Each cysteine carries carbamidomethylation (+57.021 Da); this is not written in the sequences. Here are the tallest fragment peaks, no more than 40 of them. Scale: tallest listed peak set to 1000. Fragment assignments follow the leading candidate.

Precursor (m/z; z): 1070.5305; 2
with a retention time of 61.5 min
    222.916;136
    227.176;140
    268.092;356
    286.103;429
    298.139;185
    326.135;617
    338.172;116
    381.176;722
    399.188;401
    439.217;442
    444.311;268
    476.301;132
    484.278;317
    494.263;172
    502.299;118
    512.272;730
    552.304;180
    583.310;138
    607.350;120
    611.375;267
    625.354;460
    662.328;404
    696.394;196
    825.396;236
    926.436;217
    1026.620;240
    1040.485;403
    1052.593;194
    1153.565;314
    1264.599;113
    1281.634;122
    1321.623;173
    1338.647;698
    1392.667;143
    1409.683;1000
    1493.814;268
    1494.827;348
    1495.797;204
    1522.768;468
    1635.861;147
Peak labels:
502.299 → y4
662.328 → y5
825.396 → y6
926.436 → y7
1040.485 → y8
1153.565 → y9
1264.599 → y10-NH3
1281.634 → y10
1321.623 → y11-NH3
1338.647 → y11
1392.667 → y12-NH3
1409.683 → y12
1522.768 → y13
1635.861 → y14
Sequences that fit:
1. (+42.01)-M(+15.99)DSLLIAGQINTYCQNIK, fairly confident, 90%
Modifications: acetylation on the N-terminus and oxidation on M1 | Species: Homo sapiens | Neutral mass: 2139.046 Da

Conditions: Taxon: Homo sapiens. Conditions of this sample: material: liver tissue; method: LC-MS/MS, Q Exactive HF. Proteolytic enzyme: trypsin. Tandem mass spectra were obtained by HCD.